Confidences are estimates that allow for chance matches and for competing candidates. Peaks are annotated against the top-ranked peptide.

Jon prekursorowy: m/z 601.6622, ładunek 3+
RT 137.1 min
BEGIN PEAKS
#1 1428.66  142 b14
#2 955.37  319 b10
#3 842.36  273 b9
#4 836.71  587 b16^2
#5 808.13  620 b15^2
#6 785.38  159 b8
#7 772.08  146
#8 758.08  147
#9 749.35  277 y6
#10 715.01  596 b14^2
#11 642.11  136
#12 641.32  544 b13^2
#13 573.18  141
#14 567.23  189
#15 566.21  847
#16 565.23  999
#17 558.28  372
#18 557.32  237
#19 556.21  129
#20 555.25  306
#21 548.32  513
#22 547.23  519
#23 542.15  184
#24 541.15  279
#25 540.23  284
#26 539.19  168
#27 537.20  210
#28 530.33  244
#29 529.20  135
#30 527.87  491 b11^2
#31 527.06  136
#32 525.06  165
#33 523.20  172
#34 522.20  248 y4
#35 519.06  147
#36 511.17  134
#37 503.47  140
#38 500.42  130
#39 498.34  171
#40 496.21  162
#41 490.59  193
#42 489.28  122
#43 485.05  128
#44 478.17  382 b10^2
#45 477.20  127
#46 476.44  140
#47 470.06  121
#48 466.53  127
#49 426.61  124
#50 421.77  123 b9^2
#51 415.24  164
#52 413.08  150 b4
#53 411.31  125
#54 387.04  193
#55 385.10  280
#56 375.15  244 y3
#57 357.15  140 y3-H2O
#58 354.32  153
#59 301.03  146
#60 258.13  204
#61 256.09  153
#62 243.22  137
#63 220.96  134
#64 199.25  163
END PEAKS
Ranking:
#1 DPVTSATLGIVQVFWGL | 90%
PTMs: none
Molecular formula: C85H131N19O24
Monoisotopic mass: 1801.9614 Da
Precursor mass error: +1.8 ppm
Explained intensity: 34%
Bond coverage: 9 of 16
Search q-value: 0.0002
Protein: V-type proton ATPase catalytic subunit A (vma1, P31406)
Observed mass: 1801.965 Da

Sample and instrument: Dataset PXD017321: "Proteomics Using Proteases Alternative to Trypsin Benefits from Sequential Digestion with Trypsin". Sample from Schizosaccharomyces pombe OY26. Conditions of this sample: strain: oy26; material: whole cell lysate; extract: in-gel digest with AspN. Protein digestion was performed with Asp-N. Mass spectrometer LTQ Orbitrap Elite, fragmentation CID. MS2 resolution: low (0.5 m/z tolerance).